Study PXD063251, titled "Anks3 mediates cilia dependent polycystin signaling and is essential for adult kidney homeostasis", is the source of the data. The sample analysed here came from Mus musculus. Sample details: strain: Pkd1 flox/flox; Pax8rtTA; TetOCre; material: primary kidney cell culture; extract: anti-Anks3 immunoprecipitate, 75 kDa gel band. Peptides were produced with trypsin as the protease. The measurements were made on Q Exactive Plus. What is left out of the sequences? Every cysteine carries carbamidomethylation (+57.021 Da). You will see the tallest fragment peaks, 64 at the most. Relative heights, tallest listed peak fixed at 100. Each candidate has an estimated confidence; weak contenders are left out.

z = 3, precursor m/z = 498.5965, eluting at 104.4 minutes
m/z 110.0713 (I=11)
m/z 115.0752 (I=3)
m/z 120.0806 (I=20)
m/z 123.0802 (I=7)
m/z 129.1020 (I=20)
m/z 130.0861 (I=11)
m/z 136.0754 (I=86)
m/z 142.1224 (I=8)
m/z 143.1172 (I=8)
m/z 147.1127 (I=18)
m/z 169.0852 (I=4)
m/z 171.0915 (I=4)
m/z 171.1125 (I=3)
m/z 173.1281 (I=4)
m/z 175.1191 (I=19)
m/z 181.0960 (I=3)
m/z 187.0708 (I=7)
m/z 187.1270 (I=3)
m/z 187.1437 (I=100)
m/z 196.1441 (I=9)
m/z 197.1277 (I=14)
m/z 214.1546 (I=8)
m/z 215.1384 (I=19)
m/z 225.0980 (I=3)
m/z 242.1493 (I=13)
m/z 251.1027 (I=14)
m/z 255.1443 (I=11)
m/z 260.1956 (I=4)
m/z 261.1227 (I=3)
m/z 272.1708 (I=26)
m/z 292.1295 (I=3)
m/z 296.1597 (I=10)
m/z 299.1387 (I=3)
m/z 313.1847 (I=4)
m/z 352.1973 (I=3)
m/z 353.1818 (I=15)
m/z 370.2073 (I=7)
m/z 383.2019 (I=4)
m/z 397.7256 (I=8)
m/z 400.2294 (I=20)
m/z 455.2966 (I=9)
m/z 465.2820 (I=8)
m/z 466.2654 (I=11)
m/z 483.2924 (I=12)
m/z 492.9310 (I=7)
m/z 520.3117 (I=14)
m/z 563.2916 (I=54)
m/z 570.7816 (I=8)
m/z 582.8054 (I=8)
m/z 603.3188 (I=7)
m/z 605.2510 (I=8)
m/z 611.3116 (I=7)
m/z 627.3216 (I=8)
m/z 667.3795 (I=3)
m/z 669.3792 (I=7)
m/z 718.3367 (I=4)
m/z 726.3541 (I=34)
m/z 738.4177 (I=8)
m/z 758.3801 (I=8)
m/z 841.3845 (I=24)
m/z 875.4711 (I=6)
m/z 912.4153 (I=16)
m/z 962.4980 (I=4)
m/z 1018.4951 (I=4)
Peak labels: y1 = 175.1191, y2 = 272.1708, y3 = 400.2294, y4 = 563.2916, y5 = 726.3541, y6 = 841.3845, y7 = 912.4153, b2 = 242.1493, b3 = 313.1847, b4 = 370.2073, b5 = 483.2924, y2-NH3 = 255.1443, y3-NH3 = 383.2019, b3-NH3 = 296.1597, b4-H2O = 352.1973, b4-NH3 = 353.1818, b5-H2O = 465.2820, b5-NH3 = 466.2654, a2 = 214.1546, a5 = 455.2966, int(GL-CO) = 143.1172, int(GL) = 171.1125, int(AD) = 187.0708, int(YQ) = 292.1295, imm Y = 136.0754
Call: QLAGLVADYYQPR (99%)
Monoisotopic mass: 1492.7674 Da
Taxon: Mus musculus
Order not fixed by the main ion series: Q1-L2